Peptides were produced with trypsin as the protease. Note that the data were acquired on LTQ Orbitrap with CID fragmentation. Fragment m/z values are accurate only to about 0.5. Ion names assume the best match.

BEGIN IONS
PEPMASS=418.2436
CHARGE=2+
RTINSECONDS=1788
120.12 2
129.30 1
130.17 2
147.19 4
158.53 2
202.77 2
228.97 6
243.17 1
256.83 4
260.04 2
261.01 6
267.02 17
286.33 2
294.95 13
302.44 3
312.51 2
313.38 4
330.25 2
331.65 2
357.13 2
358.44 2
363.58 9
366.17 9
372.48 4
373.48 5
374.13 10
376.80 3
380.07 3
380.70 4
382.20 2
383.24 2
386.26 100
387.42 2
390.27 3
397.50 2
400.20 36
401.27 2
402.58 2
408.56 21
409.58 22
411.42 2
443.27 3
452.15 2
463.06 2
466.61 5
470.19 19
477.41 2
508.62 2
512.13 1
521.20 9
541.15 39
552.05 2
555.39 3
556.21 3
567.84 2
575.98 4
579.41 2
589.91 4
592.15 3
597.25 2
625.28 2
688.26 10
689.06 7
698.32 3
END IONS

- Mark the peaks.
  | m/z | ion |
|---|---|
| 470.19 | y4 |
| 541.15 | y5 |
| 688.26 | y6 |
| 294.95 | b2 |
| 366.17 | b3 |
| 463.06 | b4 |
| 267.02 | a2 |

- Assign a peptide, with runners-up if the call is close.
  M[Oxidation]FAPLLK, 0.99